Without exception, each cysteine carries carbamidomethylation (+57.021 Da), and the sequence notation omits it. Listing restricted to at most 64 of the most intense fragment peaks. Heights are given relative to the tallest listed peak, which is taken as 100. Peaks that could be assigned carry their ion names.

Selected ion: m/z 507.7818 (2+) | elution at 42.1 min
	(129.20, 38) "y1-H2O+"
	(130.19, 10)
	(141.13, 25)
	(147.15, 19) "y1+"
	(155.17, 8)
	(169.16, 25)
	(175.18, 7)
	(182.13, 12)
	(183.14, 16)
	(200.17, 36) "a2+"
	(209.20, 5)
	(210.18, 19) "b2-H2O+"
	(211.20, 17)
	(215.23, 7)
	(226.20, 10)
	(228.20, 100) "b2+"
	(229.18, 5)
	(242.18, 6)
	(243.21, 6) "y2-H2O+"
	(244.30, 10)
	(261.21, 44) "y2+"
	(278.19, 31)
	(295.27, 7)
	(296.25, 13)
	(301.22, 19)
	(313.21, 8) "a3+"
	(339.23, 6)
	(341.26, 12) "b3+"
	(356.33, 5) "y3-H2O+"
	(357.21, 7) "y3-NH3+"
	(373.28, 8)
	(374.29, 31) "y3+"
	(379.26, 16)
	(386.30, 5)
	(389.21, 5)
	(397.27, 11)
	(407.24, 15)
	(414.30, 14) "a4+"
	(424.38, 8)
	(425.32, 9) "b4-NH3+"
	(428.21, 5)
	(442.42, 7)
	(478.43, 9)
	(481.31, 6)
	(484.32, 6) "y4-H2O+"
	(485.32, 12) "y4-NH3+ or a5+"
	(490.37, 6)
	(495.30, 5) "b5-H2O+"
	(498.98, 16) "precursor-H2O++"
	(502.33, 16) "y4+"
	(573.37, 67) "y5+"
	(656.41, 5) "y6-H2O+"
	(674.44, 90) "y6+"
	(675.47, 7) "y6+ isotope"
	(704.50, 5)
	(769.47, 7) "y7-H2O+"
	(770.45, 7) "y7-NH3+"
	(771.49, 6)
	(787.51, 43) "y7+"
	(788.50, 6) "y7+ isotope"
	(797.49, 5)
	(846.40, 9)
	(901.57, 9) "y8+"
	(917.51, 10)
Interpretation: [Acetyl]-ANLTAQINK (probable)
Formula: C43H75N13O15
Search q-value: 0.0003
Measured neutral mass: 1013.549 Da
Order not fixed by the main ion series: none

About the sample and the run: Sample species: Salmonella phage SPN3US. The sample: material: cells; medium: M9CA medium with glucose. Digest: trypsin. Instrument = Orbitrap Fusion Lumos. Expect fragment mass errors of up to 0.5 m/z.